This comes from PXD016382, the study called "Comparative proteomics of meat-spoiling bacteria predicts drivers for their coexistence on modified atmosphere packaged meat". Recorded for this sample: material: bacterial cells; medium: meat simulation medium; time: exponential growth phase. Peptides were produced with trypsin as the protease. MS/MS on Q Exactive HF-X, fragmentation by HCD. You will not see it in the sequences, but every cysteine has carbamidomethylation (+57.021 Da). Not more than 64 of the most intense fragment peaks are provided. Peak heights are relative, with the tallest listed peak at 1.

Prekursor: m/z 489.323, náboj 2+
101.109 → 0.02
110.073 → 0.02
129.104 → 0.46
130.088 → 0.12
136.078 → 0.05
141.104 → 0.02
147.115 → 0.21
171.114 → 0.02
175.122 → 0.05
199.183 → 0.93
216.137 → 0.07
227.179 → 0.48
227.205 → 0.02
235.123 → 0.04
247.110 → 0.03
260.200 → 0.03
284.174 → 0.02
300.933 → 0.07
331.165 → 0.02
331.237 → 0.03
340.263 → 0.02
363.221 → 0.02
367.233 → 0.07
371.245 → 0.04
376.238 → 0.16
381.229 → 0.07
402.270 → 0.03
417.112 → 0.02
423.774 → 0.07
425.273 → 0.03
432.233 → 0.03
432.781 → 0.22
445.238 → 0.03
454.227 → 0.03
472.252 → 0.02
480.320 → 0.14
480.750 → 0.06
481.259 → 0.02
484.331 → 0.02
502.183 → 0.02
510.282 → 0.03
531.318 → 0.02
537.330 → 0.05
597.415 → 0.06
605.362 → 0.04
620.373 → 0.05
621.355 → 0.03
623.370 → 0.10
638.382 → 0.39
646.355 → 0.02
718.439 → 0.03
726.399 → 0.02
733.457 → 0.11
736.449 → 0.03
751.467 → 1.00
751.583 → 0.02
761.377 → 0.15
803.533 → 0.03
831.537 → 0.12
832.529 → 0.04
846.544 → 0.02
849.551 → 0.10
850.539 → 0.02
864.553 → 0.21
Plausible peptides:
1. LLLTRPHK, very high, 99%
PTMs: none
Chemical formula: C45H80N14O10
Protein: ABC transporter permease subunit (RAK27_10385, A0AAW9JQU6)
Residues: 175-182
Organism: Carnobacterium maltaromaticum
Precursor neutral mass: 976.631 Da
Order not fixed by the main ion series: none
Matched peaks:
m/z 101.109: immonium K
m/z 110.073: immonium H
m/z 129.104: y1-H2O
m/z 130.088: y1-NH3
m/z 147.115: y1
m/z 199.183: a2
m/z 227.179: b2
m/z 235.123: PH internal
m/z 284.174: y2
m/z 340.263: b3
m/z 363.221: y3-H2O
m/z 367.233: y6-H2O 2+
m/z 371.245: LTR internal
m/z 376.238: y6 2+
m/z 381.229: y3
m/z 423.774: y7-H2O 2+
m/z 432.781: y7 2+
m/z 480.320: precursor-H2O 2+
m/z 484.331: LLTR internal
m/z 537.330: y4
m/z 597.415: b5
m/z 620.373: y5-H2O
m/z 621.355: y5-NH3
m/z 638.382: y5
m/z 733.457: y6-H2O
m/z 751.467: y6
m/z 803.533: a7
m/z 831.537: b7
m/z 846.544: y7-H2O
m/z 864.553: y7